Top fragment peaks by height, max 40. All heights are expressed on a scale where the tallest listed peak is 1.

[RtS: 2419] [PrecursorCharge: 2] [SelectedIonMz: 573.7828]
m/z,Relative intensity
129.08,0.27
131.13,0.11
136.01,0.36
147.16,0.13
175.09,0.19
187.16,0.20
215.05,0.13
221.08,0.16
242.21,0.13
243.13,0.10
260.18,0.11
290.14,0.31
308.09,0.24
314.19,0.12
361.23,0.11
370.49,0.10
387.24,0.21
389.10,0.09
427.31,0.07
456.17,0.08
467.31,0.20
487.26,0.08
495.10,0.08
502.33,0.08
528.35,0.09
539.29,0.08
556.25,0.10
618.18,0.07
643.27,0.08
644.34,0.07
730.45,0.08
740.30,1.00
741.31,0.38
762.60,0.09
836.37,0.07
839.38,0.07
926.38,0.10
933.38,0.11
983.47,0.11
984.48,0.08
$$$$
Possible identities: {"YGSVPSFYAR": "99%"}
Elemental formula: C54H75N13O15; Monoisotopic mass: 1145.5506 Da; Share of listed intensity explained: 48%; Cleavages seen: 7 of 9; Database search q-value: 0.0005; Neutral mass: 1145.551 Da; Residues the ladder does not order: F7-A9
Matched peaks:
175.09 → y1
221.08 → b2
290.14 → b3-H2O
308.09 → b3
389.10 → b4-H2O
539.29 → y4-NH3
556.25 → y4
643.27 → y5
740.30 → y6
741.31 → y6 isotope
839.38 → y7
926.38 → y8
983.47 → y9
984.48 → y9 isotope

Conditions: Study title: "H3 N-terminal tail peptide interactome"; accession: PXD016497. Derived from Xenopus laevis. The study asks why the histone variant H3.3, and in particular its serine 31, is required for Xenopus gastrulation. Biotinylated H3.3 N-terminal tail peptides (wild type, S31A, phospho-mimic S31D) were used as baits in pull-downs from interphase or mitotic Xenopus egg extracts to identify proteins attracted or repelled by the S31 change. Sample details: material: egg extract; extract: biotinylated H3.3 N-terminal tail peptide pull-down, streptavidin beads. Digestion of the proteins employed trypsin. Instrument and fragmentation method: Orbitrap Fusion, HCD. MS2 resolution: low (0.5 m/z tolerance).